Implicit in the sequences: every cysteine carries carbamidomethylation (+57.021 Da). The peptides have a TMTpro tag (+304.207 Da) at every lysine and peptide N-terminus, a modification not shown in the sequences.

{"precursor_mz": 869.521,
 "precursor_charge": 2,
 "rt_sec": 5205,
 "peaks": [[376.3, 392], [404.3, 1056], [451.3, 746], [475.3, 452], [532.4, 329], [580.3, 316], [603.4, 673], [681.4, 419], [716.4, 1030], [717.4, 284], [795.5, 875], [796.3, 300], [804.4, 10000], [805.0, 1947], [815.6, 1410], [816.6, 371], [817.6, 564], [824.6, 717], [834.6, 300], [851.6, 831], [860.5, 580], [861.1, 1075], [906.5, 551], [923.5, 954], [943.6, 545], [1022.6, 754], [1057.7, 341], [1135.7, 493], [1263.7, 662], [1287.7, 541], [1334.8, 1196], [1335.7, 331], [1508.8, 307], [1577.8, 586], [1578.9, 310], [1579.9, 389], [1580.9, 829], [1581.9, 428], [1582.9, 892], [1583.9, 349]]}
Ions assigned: 451.3 is y(1) +K, 580.3 is y(2) +E, 681.4 is y(3) +T, 795.5 is y(4) +N, 923.5 is y(5) +Q, 1022.6 is y(6) +V, 1135.7 is y(7) +L, 1263.7 is y(9) +GA, 1334.8 is y(10) +A, 404.3 is b(1) +V, 475.3 is b(2) +A, 532.4 is b(3) +G, 603.4 is b(4) +A, 716.4 is b(5) +L, 815.6 is b(6) +V, 943.6 is b(7) +Q, 1057.7 is b(8) +N, 1287.7 is b(10) +TE, 906.5 is y(5)-17, 376.3 is a(1), 860.5 is parent-18^2, 717.4 is b(5)+i, 796.3 is y(4)+i, 816.6 is b(6)+i, 1335.7 is y(10)+i
Peptide: VAGALVQNTEK (high)
Matched intensity: 44%
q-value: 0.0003

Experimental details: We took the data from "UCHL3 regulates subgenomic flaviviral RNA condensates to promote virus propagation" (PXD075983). Species of origin: Homo sapiens. Biotin-labelled proteins captured on streptavidin magnetic beads, eluted by boiling, digested, TMT labelled, peptides fractionated; LC-MS/MS on Q Exactive Orbitrap. The sample: strain: HEK293; material: streptavidin pulldown of cell lysate; extract: biotinylated proteins (BASU proximity labelling, streptavidin enrichment); mixed conditions: ZIKV sfRNA-BoxB or control RNA motif, Zika virus or mock infection. The peptides result from digestion with trypsin. Spectra were acquired by CID fragmentation; the instrument was Q Exactive HF. Fragment m/z values are accurate only to about 0.5.